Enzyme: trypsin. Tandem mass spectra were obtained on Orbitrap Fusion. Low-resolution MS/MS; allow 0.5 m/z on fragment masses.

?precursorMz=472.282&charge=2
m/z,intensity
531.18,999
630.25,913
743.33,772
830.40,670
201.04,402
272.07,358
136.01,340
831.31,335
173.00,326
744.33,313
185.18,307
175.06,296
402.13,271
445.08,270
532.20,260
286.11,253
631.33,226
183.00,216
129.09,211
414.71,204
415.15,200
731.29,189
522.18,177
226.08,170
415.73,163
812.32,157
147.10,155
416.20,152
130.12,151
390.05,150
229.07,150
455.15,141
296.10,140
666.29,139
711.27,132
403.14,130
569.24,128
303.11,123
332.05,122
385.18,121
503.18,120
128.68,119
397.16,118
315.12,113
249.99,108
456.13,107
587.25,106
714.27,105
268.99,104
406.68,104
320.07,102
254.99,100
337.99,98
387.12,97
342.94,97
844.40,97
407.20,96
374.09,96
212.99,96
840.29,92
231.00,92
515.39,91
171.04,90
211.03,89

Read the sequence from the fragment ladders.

Taking the precursor at m/z 472.282 with its charge of 2+, we get a neutral mass of 942.549 Da.

The y series goes from the C-terminus, and its starting value is water plus a proton (19.018):
y1 175.06: +156.04 = R
y2 303.11: +128.05 = K/Q
y3 402.13: +99.02 = V
y4 531.18: +129.05 = E
y5 630.25: +99.07 = V
y6 743.33: +113.08 = L/I
y7 830.40: +87.07 = S
From the last y ion to the intact peptide (MH+): 113.16 = L/I

The peptide comes out as LSLVEVQR, calculated mass 942.550 Da. These steps cannot tell L from I or K from Q.

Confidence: high
Annotated peaks: 173.00 -> a2, 175.06 -> y1, 183.00 -> b2-H2O, 201.04 -> b2, 286.11 -> a3 or y2-NH3, 296.10 -> b3-H2O, 303.11 -> y2, 402.13 -> y3, 531.18 -> y4, 532.20 -> y4 isotope, 630.25 -> y5, 631.33 -> y5 isotope, 743.33 -> y6, 744.33 -> y6 isotope, 812.32 -> y7-H2O, 830.40 -> y7, 831.31 -> y7 isotope